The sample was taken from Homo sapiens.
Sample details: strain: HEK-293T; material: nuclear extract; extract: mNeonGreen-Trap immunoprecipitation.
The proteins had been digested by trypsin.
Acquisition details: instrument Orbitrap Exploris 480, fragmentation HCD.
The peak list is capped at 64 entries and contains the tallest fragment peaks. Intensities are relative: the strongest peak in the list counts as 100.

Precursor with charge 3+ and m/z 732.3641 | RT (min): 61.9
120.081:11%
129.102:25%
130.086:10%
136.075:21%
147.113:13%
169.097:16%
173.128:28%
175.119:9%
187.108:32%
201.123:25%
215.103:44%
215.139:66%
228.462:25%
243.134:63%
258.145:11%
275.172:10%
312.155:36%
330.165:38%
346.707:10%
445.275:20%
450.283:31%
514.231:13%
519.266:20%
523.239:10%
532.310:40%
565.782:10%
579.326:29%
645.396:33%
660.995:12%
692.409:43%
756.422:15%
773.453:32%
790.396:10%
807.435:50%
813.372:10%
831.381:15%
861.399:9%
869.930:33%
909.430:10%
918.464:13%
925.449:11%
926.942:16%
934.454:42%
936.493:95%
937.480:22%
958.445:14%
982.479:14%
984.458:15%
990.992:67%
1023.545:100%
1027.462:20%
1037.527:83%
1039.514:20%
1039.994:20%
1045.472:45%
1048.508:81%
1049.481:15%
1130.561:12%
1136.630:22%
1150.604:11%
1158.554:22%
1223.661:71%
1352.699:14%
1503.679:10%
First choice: VDLENRCQSLTEDLEFRK - 99%
PTMs: none; Elemental formula: C92H151N27O33S; Monoisotopic mass: 2194.0688 Da; Mass error: +0.7 ppm; Intensity explained: 59%; Bonds covered: 12 of 17; Protein match: Lamin-B1 (LMNB1, P20700); Protein positions: 192-209; Measured neutral mass: 2194.070 Da; Order not shown by the fragments: N5-Q8, T11-E12, F16-R17
Assignments:
120.081:11% = imm(F)
129.102:25% = y1-H2O
130.086:10% = y1-NH3
136.075:21% = unknown
147.113:13% = y1
169.097:16% = unknown
173.128:28% = internal SL-CO
175.119:9% = unknown
187.108:32% = a2
201.123:25% = internal SL
215.103:44% = b2
215.139:66% = internal LT
228.462:25% = unknown
243.134:63% = internal LE
258.145:11% = unknown
275.172:10% = unknown
312.155:36% = unknown
330.165:38% = unknown
346.707:10% = y5 2+
445.275:20% = unknown
450.283:31% = y3
514.231:13% = b9-H2O 2+
519.266:20% = y8 2+
523.239:10% = b9 2+
532.310:40% = unknown
565.782:10% = unknown
579.326:29% = y4
645.396:33% = unknown
660.995:12% = y16 3+
692.409:43% = y5
756.422:15% = unknown
773.453:32% = unknown
790.396:10% = unknown
807.435:50% = y6
813.372:10% = unknown
831.381:15% = unknown
861.399:9% = unknown
869.930:33% = y14 2+
909.430:10% = unknown
918.464:13% = y7-H2O
925.449:11% = y15-H2O 2+
926.942:16% = unknown
934.454:42% = y15 2+
936.493:95% = unknown
937.480:22% = unknown
958.445:14% = b8
982.479:14% = y16-NH3 2+
984.458:15% = unknown
990.992:67% = y16 2+
1023.545:100% = unknown
1027.462:20% = b9-H2O
1037.527:83% = y8
1039.514:20% = y17-H2O 2+
1039.994:20% = y17-NH3 2+
1045.472:45% = b9
1048.508:81% = y17 2+
1049.481:15% = unknown
1130.561:12% = a10
1136.630:22% = unknown
1150.604:11% = y9
1158.554:22% = b10
1223.661:71% = unknown
1352.699:14% = unknown
1503.679:10% = b13